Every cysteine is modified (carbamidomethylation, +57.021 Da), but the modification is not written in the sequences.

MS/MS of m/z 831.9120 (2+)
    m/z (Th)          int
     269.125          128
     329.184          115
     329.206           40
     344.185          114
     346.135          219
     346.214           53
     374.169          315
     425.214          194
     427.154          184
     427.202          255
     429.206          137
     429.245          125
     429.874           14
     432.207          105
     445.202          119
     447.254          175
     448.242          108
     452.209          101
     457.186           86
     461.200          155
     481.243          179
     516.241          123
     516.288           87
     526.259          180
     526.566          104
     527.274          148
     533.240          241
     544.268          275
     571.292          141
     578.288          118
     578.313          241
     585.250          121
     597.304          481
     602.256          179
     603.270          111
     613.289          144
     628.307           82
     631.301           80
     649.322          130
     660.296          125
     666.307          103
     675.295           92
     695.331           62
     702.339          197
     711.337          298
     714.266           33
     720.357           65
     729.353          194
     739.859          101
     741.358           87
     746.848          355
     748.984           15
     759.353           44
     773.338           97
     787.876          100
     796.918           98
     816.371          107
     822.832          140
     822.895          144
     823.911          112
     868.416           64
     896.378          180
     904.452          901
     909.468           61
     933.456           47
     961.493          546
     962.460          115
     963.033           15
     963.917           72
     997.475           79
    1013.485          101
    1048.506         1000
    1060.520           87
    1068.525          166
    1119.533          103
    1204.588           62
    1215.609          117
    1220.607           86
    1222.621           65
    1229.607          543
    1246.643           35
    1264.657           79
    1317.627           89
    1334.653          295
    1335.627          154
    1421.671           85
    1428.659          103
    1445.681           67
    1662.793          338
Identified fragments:
1048.506: y(12)
904.452: y(10)
961.493: y(11)
597.304: b(8)-H2O
746.848: y(18)++
711.337: y(17)++
1334.653: y(16)
544.268: b(7)
702.339: b(9)
425.214: b(6)-H2O
526.259: b(7)-H2O
481.243: y(11)++
447.254: y(5)
822.895: prec-H2O++
649.322: y(7)
429.245: y(5)-H2O
516.241: y(12)-NH3++
578.288: y(6)
329.184: b(4)
1119.533: y(13)
787.876: y(19)-NH3++
1317.627: b(16)
741.358: b(10)-H2O
1220.607: y(14)
1421.671: y(17)
1445.681: b(18)
720.357: y(8)
346.214: y(4)
759.353: b(10)
Shortlist:
* AVASGGTASGPSAAMTGAAK (confidence 0.99)
Mods: none
Chemical formula: C67H115N21O26S
Calculated monoisotopic mass: 1661.8043 Da
Backbone bonds with an ion: 14 of 19
Precursor neutral mass: 1661.809 Da

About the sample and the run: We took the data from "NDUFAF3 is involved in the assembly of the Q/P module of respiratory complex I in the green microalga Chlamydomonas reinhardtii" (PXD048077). Organism of origin: Chlamydomonas reinhardtii. The sample: material: purified mitochondria; extract: immunoprecipitation eluate. For digestion, trypsin was used. For these measurements the instrument was Q Exactive.